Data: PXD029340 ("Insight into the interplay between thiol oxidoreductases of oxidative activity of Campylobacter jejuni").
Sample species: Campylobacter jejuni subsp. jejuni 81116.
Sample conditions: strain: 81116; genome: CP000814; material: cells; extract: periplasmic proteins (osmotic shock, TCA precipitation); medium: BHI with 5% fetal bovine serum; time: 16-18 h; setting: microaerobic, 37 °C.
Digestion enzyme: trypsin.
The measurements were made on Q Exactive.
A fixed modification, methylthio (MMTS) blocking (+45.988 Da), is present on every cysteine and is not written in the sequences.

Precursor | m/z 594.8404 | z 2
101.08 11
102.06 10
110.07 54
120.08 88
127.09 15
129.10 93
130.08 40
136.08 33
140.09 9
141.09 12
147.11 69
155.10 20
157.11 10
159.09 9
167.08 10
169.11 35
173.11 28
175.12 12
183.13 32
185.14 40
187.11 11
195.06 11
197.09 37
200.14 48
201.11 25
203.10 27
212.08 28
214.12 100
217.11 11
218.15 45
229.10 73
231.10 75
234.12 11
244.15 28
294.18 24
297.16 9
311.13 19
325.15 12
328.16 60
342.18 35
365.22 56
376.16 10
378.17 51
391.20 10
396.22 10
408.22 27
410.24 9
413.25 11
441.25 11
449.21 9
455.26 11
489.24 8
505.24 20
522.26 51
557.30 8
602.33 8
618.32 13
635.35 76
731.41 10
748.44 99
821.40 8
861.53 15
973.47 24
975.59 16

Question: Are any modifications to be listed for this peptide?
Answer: Negative.

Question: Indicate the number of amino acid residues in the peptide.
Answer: Peptide length = 10 residues.

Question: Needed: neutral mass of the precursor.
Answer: Neutral mass = 2 × (m/z − 1.00728) = 1187.666 Da.

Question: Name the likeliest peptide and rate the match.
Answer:
#1 VNNIILNNFK (confidence 0.99)

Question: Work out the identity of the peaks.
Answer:
| m/z | ion |
|---|---|
| 214.12 | b2 |
| 748.44 | y6 |
| 120.08 | immonium F |
| 635.35 | y5 |
| 147.11 | y1 |
| 328.16 | b3 |
| 522.26 | y4 |
| 197.09 | b2-NH3 |
| 408.22 | y3 |
| 294.18 | y2 |
| 505.24 | y4-NH3 |
| 311.13 | b3-NH3 |
| 861.53 | y7 |
| 618.32 | y5-NH3 |
| 413.25 | a4 |
| 441.25 | b4 |
| 455.26 | internal NNII |
| 731.41 | y6-NH3 |
| 391.20 | y3-NH3 |
| 489.24 | internal LNNF |

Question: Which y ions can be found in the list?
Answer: y1, y2, y3, y4, y5, y6 and y7.

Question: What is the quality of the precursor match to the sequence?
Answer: Computed m/z 594.8404, giving 0.0 ppm error.

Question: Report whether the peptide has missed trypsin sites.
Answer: None.